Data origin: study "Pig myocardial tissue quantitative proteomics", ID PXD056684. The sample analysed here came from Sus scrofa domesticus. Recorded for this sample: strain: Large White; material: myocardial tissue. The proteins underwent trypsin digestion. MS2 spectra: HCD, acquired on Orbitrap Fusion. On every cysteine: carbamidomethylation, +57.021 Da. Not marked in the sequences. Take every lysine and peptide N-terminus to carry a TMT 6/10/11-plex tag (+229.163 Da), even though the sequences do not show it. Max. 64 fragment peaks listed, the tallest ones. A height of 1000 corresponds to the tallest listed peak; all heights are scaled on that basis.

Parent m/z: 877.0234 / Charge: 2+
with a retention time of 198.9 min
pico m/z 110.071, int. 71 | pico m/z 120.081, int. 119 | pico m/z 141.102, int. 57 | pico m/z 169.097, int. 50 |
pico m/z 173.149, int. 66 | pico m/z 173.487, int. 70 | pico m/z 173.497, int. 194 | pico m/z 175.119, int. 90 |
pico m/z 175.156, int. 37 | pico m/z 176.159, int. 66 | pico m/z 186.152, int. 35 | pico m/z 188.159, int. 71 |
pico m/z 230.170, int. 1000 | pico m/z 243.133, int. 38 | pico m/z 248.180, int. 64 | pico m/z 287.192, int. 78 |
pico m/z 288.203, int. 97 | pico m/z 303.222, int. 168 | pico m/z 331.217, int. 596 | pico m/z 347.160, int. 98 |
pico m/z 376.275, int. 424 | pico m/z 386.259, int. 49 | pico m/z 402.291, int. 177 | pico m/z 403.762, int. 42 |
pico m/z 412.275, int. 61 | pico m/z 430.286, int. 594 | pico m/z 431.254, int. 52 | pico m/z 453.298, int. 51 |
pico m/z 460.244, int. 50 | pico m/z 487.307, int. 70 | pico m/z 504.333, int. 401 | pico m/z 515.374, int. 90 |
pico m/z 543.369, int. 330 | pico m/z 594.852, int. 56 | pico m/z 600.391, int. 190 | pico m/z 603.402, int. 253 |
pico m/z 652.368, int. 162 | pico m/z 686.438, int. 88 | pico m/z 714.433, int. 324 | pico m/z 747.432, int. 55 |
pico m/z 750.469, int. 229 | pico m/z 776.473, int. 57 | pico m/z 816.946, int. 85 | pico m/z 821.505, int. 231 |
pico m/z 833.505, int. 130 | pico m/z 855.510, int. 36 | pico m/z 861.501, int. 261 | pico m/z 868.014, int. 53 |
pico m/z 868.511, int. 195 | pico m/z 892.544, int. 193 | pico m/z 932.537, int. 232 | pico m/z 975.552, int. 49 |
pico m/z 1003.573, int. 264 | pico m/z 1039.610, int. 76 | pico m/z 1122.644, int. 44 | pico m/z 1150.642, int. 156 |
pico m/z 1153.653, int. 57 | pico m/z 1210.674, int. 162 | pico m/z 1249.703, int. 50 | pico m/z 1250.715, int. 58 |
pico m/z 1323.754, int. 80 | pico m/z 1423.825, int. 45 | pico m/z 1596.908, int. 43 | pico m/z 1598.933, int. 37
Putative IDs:
- TVLGNFAAFVQK | 0.99
Modifications: only the fixed ones
Formula: C77[13C]8H135N17[15N]2O20
Monoisotopic mass: 1752.0340 Da
Precursor mass error: -1.0 ppm
Backbone bonds with an ion: 11 of 11
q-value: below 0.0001
Observed mass: 1752.032 Da
Order taken from the database: none
Ion assignments:
pico m/z 110.071, int. 71 "none" | pico m/z 120.081, int. 119 "imm F" | pico m/z 141.102, int. 57 "none" | pico m/z 169.097, int. 50 "none" |
pico m/z 173.149, int. 66 "none" | pico m/z 173.487, int. 70 "none" | pico m/z 173.497, int. 194 "none" | pico m/z 175.119, int. 90 "none" |
pico m/z 175.156, int. 37 "none" | pico m/z 176.159, int. 66 "none" | pico m/z 186.152, int. 35 "none" | pico m/z 188.159, int. 71 "none" |
pico m/z 230.170, int. 1000 "tag ion" | pico m/z 243.133, int. 38 "none" | pico m/z 248.180, int. 64 "none" | pico m/z 287.192, int. 78 "none" |
pico m/z 288.203, int. 97 "none" | pico m/z 303.222, int. 168 "a1" | pico m/z 331.217, int. 596 "b1" | pico m/z 347.160, int. 98 "none" |
pico m/z 376.275, int. 424 "y1" | pico m/z 386.259, int. 49 "none" | pico m/z 402.291, int. 177 "a2" | pico m/z 403.762, int. 42 "none" |
pico m/z 412.275, int. 61 "b2-H2O" | pico m/z 430.286, int. 594 "b2" | pico m/z 431.254, int. 52 "none" | pico m/z 453.298, int. 51 "none" |
pico m/z 460.244, int. 50 "none" | pico m/z 487.307, int. 70 "y2-NH3" | pico m/z 504.333, int. 401 "y2" | pico m/z 515.374, int. 90 "a3" |
pico m/z 543.369, int. 330 "b3" | pico m/z 594.852, int. 56 "none" | pico m/z 600.391, int. 190 "b4" | pico m/z 603.402, int. 253 "y3" |
pico m/z 652.368, int. 162 "none" | pico m/z 686.438, int. 88 "a5" | pico m/z 714.433, int. 324 "b5" | pico m/z 747.432, int. 55 "none" |
pico m/z 750.469, int. 229 "y4" | pico m/z 776.473, int. 57 "none" | pico m/z 816.946, int. 85 "none" | pico m/z 821.505, int. 231 "y5" |
pico m/z 833.505, int. 130 "a6" | pico m/z 855.510, int. 36 "none" | pico m/z 861.501, int. 261 "b6" | pico m/z 868.014, int. 53 "parent-H2O^2" |
pico m/z 868.511, int. 195 "parent-NH3^2" | pico m/z 892.544, int. 193 "y6" | pico m/z 932.537, int. 232 "b7" | pico m/z 975.552, int. 49 "none" |
pico m/z 1003.573, int. 264 "b8" | pico m/z 1039.610, int. 76 "y7" | pico m/z 1122.644, int. 44 "a9" | pico m/z 1150.642, int. 156 "b9" |
pico m/z 1153.653, int. 57 "y8" | pico m/z 1210.674, int. 162 "y9" | pico m/z 1249.703, int. 50 "b10" | pico m/z 1250.715, int. 58 "b10 13C" |
pico m/z 1323.754, int. 80 "y10" | pico m/z 1423.825, int. 45 "none" | pico m/z 1596.908, int. 43 "none" | pico m/z 1598.933, int. 37 "none"